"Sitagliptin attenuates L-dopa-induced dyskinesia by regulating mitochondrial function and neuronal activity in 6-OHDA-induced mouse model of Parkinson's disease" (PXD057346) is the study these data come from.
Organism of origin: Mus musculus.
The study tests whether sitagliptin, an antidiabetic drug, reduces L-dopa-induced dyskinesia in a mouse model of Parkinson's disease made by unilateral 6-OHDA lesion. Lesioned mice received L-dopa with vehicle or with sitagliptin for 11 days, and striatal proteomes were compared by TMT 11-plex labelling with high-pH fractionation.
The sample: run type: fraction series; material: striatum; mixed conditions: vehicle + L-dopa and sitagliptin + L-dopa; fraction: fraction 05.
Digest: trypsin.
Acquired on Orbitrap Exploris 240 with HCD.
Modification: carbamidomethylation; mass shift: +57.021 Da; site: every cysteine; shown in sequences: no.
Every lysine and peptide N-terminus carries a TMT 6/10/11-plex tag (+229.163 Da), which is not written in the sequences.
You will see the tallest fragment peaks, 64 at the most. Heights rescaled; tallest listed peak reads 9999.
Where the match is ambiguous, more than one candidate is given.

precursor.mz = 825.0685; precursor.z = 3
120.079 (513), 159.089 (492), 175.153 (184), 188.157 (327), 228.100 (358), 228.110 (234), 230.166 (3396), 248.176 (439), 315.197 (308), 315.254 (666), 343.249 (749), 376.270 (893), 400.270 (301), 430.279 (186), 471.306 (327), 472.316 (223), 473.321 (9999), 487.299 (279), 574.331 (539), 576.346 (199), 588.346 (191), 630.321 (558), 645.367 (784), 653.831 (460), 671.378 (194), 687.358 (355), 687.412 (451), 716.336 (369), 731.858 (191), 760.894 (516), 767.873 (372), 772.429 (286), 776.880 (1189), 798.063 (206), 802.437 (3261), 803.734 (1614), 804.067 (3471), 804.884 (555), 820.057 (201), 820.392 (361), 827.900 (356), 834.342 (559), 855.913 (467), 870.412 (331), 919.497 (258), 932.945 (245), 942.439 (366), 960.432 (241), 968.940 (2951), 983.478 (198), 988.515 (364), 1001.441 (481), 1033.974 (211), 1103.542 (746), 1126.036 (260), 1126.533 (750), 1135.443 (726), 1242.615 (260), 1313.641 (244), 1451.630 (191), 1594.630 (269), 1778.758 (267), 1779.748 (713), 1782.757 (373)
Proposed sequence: LGSSLDWDRACFTM[Oxidation]DPK, 99%
Formula: C102[13C]8H171N25[15N]2O33S2
Explained intensity: 62%
Cleavages seen: 12 of 16
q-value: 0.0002
Residues the ladder does not order: A10-M14
Fragment matches:
120.079 (513) [immonium F], 159.089 (492) [immonium W], 175.153 (184) [?], 188.157 (327) [?], 228.100 (358) [?], 228.110 (234) [?], 230.166 (3396) [whole tag], 248.176 (439) [?], 315.197 (308) [?], 315.254 (666) [a1], 343.249 (749) [b1], 376.270 (893) [y1], 400.270 (301) [b2], 430.279 (186) [?], 471.306 (327) [?], 472.316 (223) [?], 473.321 (9999) [y2], 487.299 (279) [b3], 574.331 (539) [b4], 576.346 (199) [?], 588.346 (191) [y3], 630.321 (558) [b9++], 645.367 (784) [?], 653.831 (460) [?], 671.378 (194) [y4-CH4SO], 687.358 (355) [?], 687.412 (451) [b5], 716.336 (369) [?], 731.858 (191) [?], 760.894 (516) [?], 767.873 (372) [?], 772.429 (286) [y5-CH4SO], 776.880 (1189) [?], 798.063 (206) [?], 802.437 (3261) [b6], 803.734 (1614) [parent-CH4SO+++], 804.067 (3471) [parent-CH4SO+++ 13C], 804.884 (555) [?], 820.057 (201) [?], 820.392 (361) [?], 827.900 (356) [?], 834.342 (559) [?], 855.913 (467) [?], 870.412 (331) [?], 919.497 (258) [y6-CH4SO], 932.945 (245) [?], 942.439 (366) [?], 960.432 (241) [?], 968.940 (2951) [?], 983.478 (198) [?], 988.515 (364) [b7], 1001.441 (481) [?], 1033.974 (211) [?], 1103.542 (746) [b8], 1126.036 (260) [?], 1126.533 (750) [?], 1135.443 (726) [?], 1242.615 (260) [b9-NH3], 1313.641 (244) [b10-NH3], 1451.630 (191) [?], 1594.630 (269) [?], 1778.758 (267) [?], 1779.748 (713) [?], 1782.757 (373) [?]